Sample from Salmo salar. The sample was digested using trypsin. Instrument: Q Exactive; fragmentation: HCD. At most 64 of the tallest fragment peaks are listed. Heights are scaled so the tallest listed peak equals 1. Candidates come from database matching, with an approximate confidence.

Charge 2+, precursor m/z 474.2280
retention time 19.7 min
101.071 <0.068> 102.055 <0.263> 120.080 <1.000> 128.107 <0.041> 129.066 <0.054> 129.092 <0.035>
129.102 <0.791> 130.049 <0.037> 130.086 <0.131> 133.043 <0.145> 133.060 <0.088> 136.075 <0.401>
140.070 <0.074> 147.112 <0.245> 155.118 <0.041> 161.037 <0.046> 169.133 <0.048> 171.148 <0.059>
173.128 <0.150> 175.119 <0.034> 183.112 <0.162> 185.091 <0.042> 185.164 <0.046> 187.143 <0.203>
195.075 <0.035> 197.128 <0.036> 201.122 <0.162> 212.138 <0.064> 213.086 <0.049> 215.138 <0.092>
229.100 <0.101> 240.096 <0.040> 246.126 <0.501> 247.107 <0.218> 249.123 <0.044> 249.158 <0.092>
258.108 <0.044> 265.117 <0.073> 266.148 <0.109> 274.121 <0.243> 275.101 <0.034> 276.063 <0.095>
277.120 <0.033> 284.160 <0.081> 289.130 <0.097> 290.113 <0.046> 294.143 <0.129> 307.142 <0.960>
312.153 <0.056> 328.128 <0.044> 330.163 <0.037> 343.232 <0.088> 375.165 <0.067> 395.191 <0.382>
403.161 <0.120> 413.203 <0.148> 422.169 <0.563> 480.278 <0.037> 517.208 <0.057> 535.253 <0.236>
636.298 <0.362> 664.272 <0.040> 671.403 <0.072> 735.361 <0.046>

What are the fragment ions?
imm Q = 101.071, y1-H2O = 129.102, y1-NH3 = 130.086, imm C(cam) = 133.043, y1 = 147.112, a2 = 185.091, b2-H2O = 195.075, b2 = 213.086, a3 = 284.160, y2-H2O = 289.130, y2-NH3 = 290.113, b3-H2O = 294.143, y2 = 307.142, b3 = 312.153, internal TID = 330.163, b4-H2O = 395.191, b4 = 413.203, y3 = 422.169, y4 = 535.253, y5 = 636.298, y6 = 735.361

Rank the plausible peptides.
[Gln->pyro-Glu]-QTVTIDC[Carbamidomethyl]K
How sure: confident, 99%

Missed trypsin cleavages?
None.

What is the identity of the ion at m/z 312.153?
Assignment for m/z 312.153: b3, i.e. the first 3 residues (QTV), charge 1+.